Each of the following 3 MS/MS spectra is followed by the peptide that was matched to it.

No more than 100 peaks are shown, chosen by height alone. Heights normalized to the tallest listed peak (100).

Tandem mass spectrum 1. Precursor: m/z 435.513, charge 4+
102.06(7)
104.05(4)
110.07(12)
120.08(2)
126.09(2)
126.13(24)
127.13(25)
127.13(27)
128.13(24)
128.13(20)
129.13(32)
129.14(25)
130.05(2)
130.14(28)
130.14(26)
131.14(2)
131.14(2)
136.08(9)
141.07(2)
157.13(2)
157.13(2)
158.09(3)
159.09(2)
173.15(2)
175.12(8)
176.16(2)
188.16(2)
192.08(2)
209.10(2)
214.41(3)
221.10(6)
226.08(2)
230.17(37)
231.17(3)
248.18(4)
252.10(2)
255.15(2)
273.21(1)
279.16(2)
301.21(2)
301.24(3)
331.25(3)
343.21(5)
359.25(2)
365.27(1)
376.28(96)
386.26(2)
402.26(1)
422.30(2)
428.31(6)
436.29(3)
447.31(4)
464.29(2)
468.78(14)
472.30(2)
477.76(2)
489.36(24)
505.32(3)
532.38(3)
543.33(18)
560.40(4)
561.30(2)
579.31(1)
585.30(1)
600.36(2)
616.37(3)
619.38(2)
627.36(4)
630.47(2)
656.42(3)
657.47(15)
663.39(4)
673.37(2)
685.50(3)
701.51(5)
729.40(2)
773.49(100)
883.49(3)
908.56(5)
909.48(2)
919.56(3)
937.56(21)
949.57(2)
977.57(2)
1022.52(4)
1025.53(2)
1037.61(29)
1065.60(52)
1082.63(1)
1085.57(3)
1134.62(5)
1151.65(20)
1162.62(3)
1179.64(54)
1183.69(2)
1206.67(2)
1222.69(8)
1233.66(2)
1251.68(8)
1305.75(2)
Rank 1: [TMT6plex]-AK[TMT6plex]DYENAIK[TMT6plex]
How sure: 99%
Modifications: a TMT 6/10/11-plex tag on the N-terminus, a TMT 6/10/11-plex tag on K2 and a TMT 6/10/11-plex tag on K9; Chemical formula: C70[13C]12H134N15[15N]3O22; Theoretical neutral mass: 1738.0234 Da; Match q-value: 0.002; Protein's organism: Homo sapiens; Stretches of unproven order: K2-D3
Peak identities:
m/z 102.06: imm. E
m/z 126.13: tag reporter
m/z 127.13: tag reporter
m/z 127.13: tag reporter
m/z 128.13: tag reporter
m/z 128.13: tag reporter
m/z 129.13: tag reporter
m/z 129.14: tag reporter
m/z 130.14: tag reporter
m/z 130.14: tag reporter
m/z 131.14: tag reporter
m/z 131.14: tag reporter
m/z 136.08: imm. Y
m/z 230.17: cleaved tag
m/z 231.17: cleaved tag isotope
m/z 273.21: a1
m/z 301.21: b1
m/z 359.25: y1-NH3
m/z 376.28: y1
m/z 468.78: b4(2+)
m/z 489.36: y2
m/z 560.40: y3
m/z 630.47: a2
m/z 673.37: b8-H2O(2+)
m/z 773.49: b3
m/z 1037.61: a5
m/z 1065.60: b5
m/z 1151.65: a6
m/z 1162.62: b6-NH3
m/z 1179.64: b6
m/z 1233.66: b7-NH3

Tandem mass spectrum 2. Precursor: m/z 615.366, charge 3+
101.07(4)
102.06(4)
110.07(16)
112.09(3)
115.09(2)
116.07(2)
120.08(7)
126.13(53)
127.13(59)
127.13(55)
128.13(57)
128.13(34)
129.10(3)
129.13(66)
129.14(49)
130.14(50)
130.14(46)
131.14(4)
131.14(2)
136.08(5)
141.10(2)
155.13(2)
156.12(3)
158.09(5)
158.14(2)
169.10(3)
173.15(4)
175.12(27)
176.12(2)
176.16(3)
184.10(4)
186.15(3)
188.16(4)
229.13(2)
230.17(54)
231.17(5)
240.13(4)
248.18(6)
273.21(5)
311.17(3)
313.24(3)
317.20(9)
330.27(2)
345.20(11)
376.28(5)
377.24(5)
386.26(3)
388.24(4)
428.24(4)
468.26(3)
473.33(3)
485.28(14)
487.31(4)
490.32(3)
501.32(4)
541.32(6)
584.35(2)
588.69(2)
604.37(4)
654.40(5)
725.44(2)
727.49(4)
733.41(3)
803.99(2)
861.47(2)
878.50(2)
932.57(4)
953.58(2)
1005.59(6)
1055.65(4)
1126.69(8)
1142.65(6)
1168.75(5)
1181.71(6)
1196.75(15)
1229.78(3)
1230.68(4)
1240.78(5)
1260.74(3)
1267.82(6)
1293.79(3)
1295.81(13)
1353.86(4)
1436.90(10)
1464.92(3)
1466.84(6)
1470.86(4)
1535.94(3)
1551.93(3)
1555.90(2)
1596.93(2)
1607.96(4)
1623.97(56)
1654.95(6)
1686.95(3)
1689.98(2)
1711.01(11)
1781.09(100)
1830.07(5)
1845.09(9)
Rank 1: [TMT6plex]-DM[Oxidation]LLANK[TMT6plex]VPAAAR
How sure: 90%
Modifications: a TMT 6/10/11-plex tag on the N-terminus, oxidation on M2 and a TMT 6/10/11-plex tag on K7; Chemical formula: C75[13C]8H144N20[15N]2O22S; Theoretical neutral mass: 1843.0755 Da; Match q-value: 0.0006; Stretches of unproven order: M2-L4, N6-K7, P9-A12
Peak identities:
m/z 112.09: imm. R-NH3
m/z 126.13: tag reporter
m/z 127.13: tag reporter
m/z 127.13: tag reporter
m/z 128.13: tag reporter
m/z 128.13: tag reporter
m/z 129.13: tag reporter
m/z 129.14: tag reporter
m/z 130.14: tag reporter
m/z 130.14: tag reporter
m/z 131.14: tag reporter
m/z 131.14: tag reporter
m/z 158.09: y1-NH3
m/z 175.12: y1
m/z 176.12: y1 isotope
m/z 229.13: y2-NH3
m/z 230.17: cleaved tag
m/z 231.17: cleaved tag isotope
m/z 317.20: a1
m/z 345.20: b1
m/z 428.24: b2-CH4SO
m/z 468.26: y5-NH3
m/z 485.28: y5
m/z 541.32: b3-CH4SO
m/z 584.35: y6
m/z 654.40: b4-CH4SO
m/z 725.44: b5-CH4SO
m/z 1055.65: y8
m/z 1126.69: y9
m/z 1196.75: b7-CH4SO
m/z 1260.74: b7
m/z 1295.81: b8-CH4SO

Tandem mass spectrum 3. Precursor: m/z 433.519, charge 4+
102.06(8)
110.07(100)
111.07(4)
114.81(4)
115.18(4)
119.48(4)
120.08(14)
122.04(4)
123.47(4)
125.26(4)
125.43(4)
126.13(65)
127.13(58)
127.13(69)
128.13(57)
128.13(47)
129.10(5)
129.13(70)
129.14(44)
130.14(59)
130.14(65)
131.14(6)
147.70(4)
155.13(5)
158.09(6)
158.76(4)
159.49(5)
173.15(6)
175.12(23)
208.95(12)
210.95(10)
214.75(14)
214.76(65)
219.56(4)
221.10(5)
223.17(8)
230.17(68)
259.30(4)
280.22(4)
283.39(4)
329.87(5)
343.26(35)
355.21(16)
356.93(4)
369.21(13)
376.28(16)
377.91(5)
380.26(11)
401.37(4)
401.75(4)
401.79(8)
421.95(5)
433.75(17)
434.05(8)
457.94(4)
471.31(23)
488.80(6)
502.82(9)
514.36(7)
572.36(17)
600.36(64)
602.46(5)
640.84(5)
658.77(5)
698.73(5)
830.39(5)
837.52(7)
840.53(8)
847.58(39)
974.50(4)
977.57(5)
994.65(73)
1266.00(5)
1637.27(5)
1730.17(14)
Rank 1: [TMT6plex]-IQEHFNK[TMT6plex]K[TMT6plex]
How sure: 99%
Modifications: a TMT 6/10/11-plex tag on the N-terminus, a TMT 6/10/11-plex tag on K7 and a TMT 6/10/11-plex tag on K8; Chemical formula: C71[13C]12H134N17[15N]3O19; Theoretical neutral mass: 1730.0448 Da; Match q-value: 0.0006; Stretches of unproven order: N6-K7
Peak identities:
m/z 102.06: imm. E
m/z 110.07: imm. H
m/z 111.07: imm. H isotope
m/z 120.08: imm. F
m/z 126.13: tag reporter
m/z 127.13: tag reporter
m/z 127.13: tag reporter
m/z 128.13: tag reporter
m/z 128.13: tag reporter
m/z 129.13: tag reporter
m/z 129.14: tag reporter
m/z 130.14: tag reporter
m/z 130.14: tag reporter
m/z 131.14: tag reporter
m/z 230.17: cleaved tag
m/z 343.26: b1
m/z 369.21: b4(2+)
m/z 376.28: y1
m/z 377.91: y5(3+)
m/z 471.31: b2
m/z 572.36: a3
m/z 600.36: b3
m/z 847.58: y3
m/z 994.65: y4

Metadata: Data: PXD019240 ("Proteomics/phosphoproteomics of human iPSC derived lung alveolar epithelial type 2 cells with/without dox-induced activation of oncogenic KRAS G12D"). The sample is from Homo sapiens. Enzymatic digestion was performed using trypsin. The experiment used Q Exactive HF-X as its mass spectrometer. These are deconvoluted peaks, so an ion of higher charge, the precursor included, can appear at its 1+ m/z.